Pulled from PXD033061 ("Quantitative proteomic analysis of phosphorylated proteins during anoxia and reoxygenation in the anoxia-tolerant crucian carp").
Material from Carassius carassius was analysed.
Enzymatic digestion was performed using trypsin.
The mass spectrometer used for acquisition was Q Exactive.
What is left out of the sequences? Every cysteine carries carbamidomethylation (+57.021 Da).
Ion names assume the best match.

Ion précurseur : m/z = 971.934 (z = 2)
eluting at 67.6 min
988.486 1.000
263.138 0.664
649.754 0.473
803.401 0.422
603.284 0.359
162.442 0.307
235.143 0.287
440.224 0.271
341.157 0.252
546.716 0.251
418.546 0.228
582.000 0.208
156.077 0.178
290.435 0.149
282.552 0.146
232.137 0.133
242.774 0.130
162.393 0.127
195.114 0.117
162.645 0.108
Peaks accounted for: 156.077 (y1 +H), 341.157 (y3 +AN), 440.224 (y4 +V), 603.284 (y5 +Y), 803.401 (y7 +SL), 988.486 (y9 +GQ), 263.138 (b2 +YV), 235.143 (a2)
Top candidate: YVSSGMDGSAGQSLYVANH (90%)
PTMs: none
Matched intensity: 59%
Bond coverage: 7 of 18
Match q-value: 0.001
Neutral mass: 1941.853 Da
Cleavage: one end was not made by the enzyme
Residues the ladder does not order: Y1-V2, S3-A10, G11-Q12, S13-L14, A17-N18